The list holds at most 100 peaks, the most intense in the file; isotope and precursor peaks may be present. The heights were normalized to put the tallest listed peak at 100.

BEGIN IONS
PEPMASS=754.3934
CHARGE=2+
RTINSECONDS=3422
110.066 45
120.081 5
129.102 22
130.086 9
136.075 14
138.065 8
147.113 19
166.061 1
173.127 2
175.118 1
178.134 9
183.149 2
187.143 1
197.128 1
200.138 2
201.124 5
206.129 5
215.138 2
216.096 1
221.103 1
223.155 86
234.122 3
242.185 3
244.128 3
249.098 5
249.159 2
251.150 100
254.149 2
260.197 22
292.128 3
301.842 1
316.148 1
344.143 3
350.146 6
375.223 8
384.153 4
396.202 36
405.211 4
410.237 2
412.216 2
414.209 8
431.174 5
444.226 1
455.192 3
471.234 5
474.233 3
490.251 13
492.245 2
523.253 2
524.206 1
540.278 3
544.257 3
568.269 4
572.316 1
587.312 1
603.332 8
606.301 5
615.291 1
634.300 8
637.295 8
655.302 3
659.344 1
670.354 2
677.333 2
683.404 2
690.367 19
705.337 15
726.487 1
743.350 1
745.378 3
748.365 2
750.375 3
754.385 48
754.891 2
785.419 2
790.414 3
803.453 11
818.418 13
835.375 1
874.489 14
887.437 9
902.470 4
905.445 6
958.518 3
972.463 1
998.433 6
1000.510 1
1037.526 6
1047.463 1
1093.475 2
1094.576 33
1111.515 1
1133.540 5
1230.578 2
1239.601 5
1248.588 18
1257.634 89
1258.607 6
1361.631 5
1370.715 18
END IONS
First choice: HLYGYALSIDDLK
Match probability: 99%
Formula: C70H106N16O21
Cleavages seen: 12 of 12
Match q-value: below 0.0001
Source protein: Transketolase (SMACR_04018, A0A8S8ZPE7)
Neutral mass: 1506.772 Da
Cleavage: one end was not made by the enzyme
Residues whose order the peaks leave open: none
What each peak is: 129.102 is y1-H2O | 130.086 is y1-NH3 | 136.075 is Y immonium | 147.113 is y1 | 173.127 is internal LS-CO | 201.124 is internal LS | 223.155 is a2 | 242.185 is y2-H2O | 251.150 is b2 | 260.197 is y2 | 292.128 is internal GYA | 316.148 is internal SID | 344.143 is internal IDD | 375.223 is y3 | 384.153 is internal YGY | 396.202 is b3-H2O | 405.211 is internal GYAL | 414.209 is b3 | 431.174 is internal SIDD | 444.226 is b8-H2O++ | 455.192 is internal YGYA | 471.234 is b4 | 490.251 is y4 | 603.332 is y5 | 606.301 is a5 | 634.300 is b5 | 690.367 is y6 | 705.337 is b6 | 745.378 is parent-H2O++ | 803.453 is y7 | 818.418 is b7 | 874.489 is y8 | 887.437 is b8-H2O | 905.445 is b8 | 1000.510 is b9-H2O | 1094.576 is y10 | 1230.578 is b11-H2O | 1248.588 is b11 | 1257.634 is y11 | 1370.715 is y12

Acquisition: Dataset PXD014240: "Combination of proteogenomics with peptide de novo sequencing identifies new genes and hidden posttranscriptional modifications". Source species: Sordaria macrospora. Digest: trypsin.